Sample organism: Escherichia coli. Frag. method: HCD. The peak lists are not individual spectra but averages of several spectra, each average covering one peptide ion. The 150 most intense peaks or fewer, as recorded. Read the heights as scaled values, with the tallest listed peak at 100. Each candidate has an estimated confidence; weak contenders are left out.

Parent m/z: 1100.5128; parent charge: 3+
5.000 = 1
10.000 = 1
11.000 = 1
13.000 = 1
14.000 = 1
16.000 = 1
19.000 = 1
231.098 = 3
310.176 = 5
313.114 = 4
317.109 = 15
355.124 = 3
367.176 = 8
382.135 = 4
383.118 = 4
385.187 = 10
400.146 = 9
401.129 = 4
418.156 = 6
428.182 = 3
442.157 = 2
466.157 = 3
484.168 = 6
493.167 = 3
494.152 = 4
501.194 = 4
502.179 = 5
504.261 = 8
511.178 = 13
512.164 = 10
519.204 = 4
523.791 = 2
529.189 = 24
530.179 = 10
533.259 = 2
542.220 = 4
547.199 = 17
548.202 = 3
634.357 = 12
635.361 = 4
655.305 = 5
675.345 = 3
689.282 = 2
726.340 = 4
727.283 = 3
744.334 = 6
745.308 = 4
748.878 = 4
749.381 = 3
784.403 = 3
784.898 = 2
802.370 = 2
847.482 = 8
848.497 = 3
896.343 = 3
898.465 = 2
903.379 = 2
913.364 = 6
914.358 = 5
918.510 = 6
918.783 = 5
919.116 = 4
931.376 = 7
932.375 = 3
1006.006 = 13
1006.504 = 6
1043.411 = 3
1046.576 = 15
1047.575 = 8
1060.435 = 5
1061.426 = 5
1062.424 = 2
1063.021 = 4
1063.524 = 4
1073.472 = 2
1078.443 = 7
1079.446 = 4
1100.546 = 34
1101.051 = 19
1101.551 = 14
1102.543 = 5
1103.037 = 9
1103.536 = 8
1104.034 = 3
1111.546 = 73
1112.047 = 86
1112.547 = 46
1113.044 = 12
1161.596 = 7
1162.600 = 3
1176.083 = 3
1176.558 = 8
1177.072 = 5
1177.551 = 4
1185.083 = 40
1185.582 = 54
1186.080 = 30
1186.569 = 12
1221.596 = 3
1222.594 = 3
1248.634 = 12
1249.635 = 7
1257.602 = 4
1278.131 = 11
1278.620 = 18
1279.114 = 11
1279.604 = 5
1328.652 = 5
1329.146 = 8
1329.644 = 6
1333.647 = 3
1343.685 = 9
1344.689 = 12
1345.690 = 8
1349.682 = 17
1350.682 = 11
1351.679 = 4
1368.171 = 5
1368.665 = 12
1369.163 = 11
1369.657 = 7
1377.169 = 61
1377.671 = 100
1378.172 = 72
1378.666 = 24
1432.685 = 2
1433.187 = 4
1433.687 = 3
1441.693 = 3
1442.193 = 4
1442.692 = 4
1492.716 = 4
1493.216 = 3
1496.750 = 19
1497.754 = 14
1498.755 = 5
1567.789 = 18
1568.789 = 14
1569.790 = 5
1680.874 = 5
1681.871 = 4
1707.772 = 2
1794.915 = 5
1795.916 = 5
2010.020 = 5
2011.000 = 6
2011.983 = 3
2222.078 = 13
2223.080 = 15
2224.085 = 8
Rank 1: SN(deam)NTEPTWFPDSQNLAFTSDQAGRPQVYK 80%; else SNN(deam)TEPTWFPDSQNLAFTSDQAGRPQVYK 20%
The fragments leave the site open.
Protein's organism: Escherichia coli
Peak labels (best match): 231.098 (internal TE) | 310.176 (y2) | 317.109 (b3) | 367.176 (internal PTW-18) | 385.187 (internal PTW) | 400.146 (b4-18) | 401.129 (b4-17) | 418.156 (b4) | 428.182 (internal PDSQ) | 519.204 (a5) | 523.791 (y9^2+) | 529.189 (b5-18) | 530.179 (b5-17) | 542.220 (internal PDSQN) | 547.199 (b5) | 548.202 (b5 isotope) | 634.357 (y5) | 635.361 (y5 isotope) | 655.305 (internal PDSQNL) | 675.345 (y12^2+) | 727.283 (b7-18) | 744.334 (internal PTWFPD) | 745.308 (b7) | 748.878 (y13^2+) | 749.381 (y13^2+ isotope) | 784.403 (y14^2+) | 784.898 (y14^2+ isotope) | 847.482 (y7) | 848.497 (y7 isotope) | 903.379 (a8) | 913.364 (b8-18) | 914.358 (b8-18 isotope) | 918.510 (y8) | 931.376 (b8) | 932.375 (b8 isotope) | 1046.576 (y9) | 1047.575 (y9 isotope) | 1060.435 (b9-18) | 1061.426 (b9-17) | 1062.424 (b9-17 isotope) | 1063.021 (y19^2+) | 1063.524 (y19^2+ isotope) | 1078.443 (b9) | 1079.446 (b9 isotope) | 1103.037 (y20-17^2+) | 1103.536 (y20-17^2+ isotope) | 1104.034 (y20-17^2+ 2nd isotope) | 1111.546 (y20^2+) | 1112.047 (y20^2+ isotope) | 1112.547 (y20^2+ 2nd isotope) | 1113.044 (y20^2+ 3rd isotope) | 1161.596 (y10) | 1162.600 (y10 isotope) | 1176.083 (y21-18^2+) | 1176.558 (y21-17^2+) | 1177.072 (y21-17^2+ isotope) | 1185.083 (y21^2+) | 1185.582 (y21^2+ isotope) | 1186.080 (y21^2+ 2nd isotope) | 1186.569 (y21^2+ 3rd isotope) | 1248.634 (y11) | 1249.635 (y11 isotope) | 1278.131 (y22^2+) | 1278.620 (y22^2+ isotope) | 1279.114 (y22^2+ 2nd isotope) | 1279.604 (y22^2+ 3rd isotope) | 1328.652 (y23^2+) | 1329.146 (y23^2+ isotope) | 1329.644 (y23^2+ 2nd isotope) | 1349.682 (y12) | 1350.682 (y12 isotope) | 1351.679 (y12 2nd isotope) | 1368.171 (y24-18^2+) | 1368.665 (y24-17^2+) | 1369.163 (y24-17^2+ isotope) | 1369.657 (y24-17^2+ 2nd isotope) | 1377.169 (y24^2+) | 1377.671 (y24^2+ isotope) | 1378.172 (y24^2+ 2nd isotope) | 1378.666 (y24^2+ 3rd isotope) | 1432.685 (y25-18^2+) | 1433.187 (y25-18^2+ isotope) | 1433.687 (y25-18^2+ 2nd isotope) | 1441.693 (y25^2+) | 1442.193 (y25^2+ isotope) | 1442.692 (y25^2+ 2nd isotope) | 1496.750 (y13) | 1497.754 (y13 isotope) | 1498.755 (y13 2nd isotope) | 1567.789 (y14) | 1568.789 (y14 isotope) | 1569.790 (y14 2nd isotope) | 1680.874 (y15) | 1681.871 (y15 isotope) | 1794.915 (y16) | 1795.916 (y16 isotope) | 2010.020 (y18) | 2011.000 (y18 isotope) | 2011.983 (y18 2nd isotope) | 2222.078 (y20) | 2223.080 (y20 isotope) | 2224.085 (y20 2nd isotope)